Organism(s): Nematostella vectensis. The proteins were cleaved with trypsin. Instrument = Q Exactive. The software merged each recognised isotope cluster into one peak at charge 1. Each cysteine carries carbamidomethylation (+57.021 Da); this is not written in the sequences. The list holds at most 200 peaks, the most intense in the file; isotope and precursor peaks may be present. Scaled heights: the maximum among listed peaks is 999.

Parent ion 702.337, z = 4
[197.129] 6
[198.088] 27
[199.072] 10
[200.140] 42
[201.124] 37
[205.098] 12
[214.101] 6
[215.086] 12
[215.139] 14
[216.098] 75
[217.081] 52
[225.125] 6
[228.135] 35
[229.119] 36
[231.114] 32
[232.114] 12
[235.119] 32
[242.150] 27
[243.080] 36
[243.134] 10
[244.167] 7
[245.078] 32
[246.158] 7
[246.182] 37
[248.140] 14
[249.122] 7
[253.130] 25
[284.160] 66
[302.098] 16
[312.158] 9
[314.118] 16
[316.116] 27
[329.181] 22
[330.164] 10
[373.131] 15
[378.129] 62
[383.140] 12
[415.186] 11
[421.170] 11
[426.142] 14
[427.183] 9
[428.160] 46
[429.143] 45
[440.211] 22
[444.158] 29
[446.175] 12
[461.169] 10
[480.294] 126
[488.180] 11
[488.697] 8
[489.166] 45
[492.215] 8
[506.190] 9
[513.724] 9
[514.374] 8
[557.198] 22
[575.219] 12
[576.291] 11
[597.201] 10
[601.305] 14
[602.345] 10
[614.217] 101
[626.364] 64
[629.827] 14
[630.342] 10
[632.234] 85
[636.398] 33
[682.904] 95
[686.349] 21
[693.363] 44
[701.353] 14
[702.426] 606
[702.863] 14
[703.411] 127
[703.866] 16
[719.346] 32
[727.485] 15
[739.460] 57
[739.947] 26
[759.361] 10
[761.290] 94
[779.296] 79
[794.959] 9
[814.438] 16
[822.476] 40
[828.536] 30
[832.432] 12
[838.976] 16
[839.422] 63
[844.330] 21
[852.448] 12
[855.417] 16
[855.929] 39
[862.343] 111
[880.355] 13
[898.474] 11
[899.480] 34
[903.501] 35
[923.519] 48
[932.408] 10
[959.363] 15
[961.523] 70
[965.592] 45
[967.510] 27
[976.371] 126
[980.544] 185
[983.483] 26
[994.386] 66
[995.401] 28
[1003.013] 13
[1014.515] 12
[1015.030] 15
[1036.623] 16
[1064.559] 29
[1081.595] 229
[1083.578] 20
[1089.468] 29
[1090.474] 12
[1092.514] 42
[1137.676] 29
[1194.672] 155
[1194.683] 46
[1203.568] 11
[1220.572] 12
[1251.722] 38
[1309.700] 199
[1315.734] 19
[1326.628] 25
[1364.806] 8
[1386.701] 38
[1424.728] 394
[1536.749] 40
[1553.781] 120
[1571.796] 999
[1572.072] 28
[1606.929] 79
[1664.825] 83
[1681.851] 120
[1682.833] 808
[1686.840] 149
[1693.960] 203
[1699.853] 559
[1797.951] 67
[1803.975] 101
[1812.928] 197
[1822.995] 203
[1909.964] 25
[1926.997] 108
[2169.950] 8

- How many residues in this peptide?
  It contains 24 residues.

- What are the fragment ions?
  y2 +VK 246.182, y4 +PH 480.294, y5 +R 636.398, y6 +W 822.476, y7 +T 923.519, y8 +G 980.544, y9 +T 1081.595, y10 +L 1194.672, y11 +D 1309.700, y12 +D 1424.728, y13 +F 1571.796, y14 +Q 1699.853, y15 +I 1812.928, y16 +N 1926.997, y17^2 +T 1014.515, b4 446.175, b5 +E 575.219, b6 +G 632.234, b7 +F 779.296, b8 +T 880.355, b9 +N 994.386, y9-NH3 1064.559, y13-H2O 1553.781, y14-H2O 1681.851, y14-NH3 1682.833, y15-NH3^2 898.474, y16-NH3 1909.964, b2-NH3 243.080, b3-NH3 314.118, b4-H2O 428.160, b4-NH3 429.143, b5-H2O 557.198, b6-H2O 614.217, b7-H2O 761.290, b8-H2O 862.343, b9-H2O 976.371, b10-H2O 1089.468, b21-H2O^2 1203.568, a2 232.114, int. LT-H2O 197.129, int. TN-H2O 198.088, int. NI-CO 200.140, int. DL-CO 201.124, int. GF 205.098, int. LT 215.139, int. TN 216.098, int. DE-CO 217.081, int. NI 228.135, int. DL 229.119, int. FT-H2O 231.114, int. PH 235.119, int. IQ 242.150, int. DE 245.078, int. FT 249.122, int. DEG 302.098, int. DLT-H2O 312.158, int. ADE 316.116, int. TNI 329.181, int. DLT 330.164, int. FDD 378.129, int. QFDD 506.190, b10-H2O 13C 1090.474

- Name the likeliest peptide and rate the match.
  QMADEGFTNIQFDDLTGTWRPHVK
How sure: 0.99

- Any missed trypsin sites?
  Missed sites: 0.

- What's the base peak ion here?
  You are looking at y13 at m/z 1571.796, which corresponds to the last 13 residues (FDDLTGTWRPHVK), charge 1+.

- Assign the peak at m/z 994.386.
  The annotation at m/z 994.386 is b9, which stands for the first 9 residues (QMADEGFTN), charge 1+.